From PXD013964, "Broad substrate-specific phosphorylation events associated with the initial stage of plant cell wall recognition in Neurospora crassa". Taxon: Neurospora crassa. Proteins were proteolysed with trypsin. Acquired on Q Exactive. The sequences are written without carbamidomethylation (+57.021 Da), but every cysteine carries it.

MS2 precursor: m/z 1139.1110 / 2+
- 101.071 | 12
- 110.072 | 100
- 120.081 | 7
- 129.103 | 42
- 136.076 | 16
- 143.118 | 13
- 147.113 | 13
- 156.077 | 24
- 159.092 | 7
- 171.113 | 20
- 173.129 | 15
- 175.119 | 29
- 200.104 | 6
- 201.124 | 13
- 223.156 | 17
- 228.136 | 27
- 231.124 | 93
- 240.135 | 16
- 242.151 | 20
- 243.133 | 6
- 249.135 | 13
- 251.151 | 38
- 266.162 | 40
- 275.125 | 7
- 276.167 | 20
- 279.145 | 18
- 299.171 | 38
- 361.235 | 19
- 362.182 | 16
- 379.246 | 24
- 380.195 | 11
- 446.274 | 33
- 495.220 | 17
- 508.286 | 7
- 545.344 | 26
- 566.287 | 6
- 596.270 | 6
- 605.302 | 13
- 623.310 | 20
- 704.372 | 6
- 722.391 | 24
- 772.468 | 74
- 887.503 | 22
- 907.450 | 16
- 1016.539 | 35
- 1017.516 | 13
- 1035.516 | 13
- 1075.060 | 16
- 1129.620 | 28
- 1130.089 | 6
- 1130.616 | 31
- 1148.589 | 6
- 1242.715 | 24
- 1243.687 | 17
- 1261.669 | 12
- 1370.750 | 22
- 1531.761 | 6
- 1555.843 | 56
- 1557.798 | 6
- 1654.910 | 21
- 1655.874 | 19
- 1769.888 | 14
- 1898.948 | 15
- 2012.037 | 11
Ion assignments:
101.071 Imm-Q
110.072 Imm-H
143.118 internal VA-CO
171.113 internal VA
173.129 internal VT-CO
175.119 y1
201.124 internal VT
223.156 internal HL-CO
228.136 internal NI
242.151 internal QL
243.133 internal LE
249.135 b2-NH3
251.151 internal HL
266.162 b2
276.167 y2
361.235 b3-H2O
362.182 internal HLE-H2O
379.246 b3
380.195 internal HLE
446.274 y4
495.220 internal HLED
508.286 b4
545.344 y5
566.287 b10-NH3(2+)
605.302 b5-H2O
623.310 b5
704.372 b6-H2O
722.391 b6
772.468 y7
887.503 y8
907.450 b8
1016.539 y9
1017.516 b9-H2O
1035.516 b9
1075.060 y19(2+)
1129.620 y10
1130.089 precursor-H2O(2+)
1130.616 precursor-NH3(2+)
1148.589 b10
1242.715 y11
1243.687 b11-H2O
1261.669 b11
1370.750 y12
1555.843 y14
1654.910 y15
1898.948 y17
2012.037 y18
Proposed peptides:
1. KHLEDVGQQLIEDNIVAVTR, 0.99
Modifications: none
Calculated mass: 2276.2125 Da
Bond coverage: 16 of 19
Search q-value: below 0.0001
Order taken from the database: G7-Q8, N14-I15, A17-V18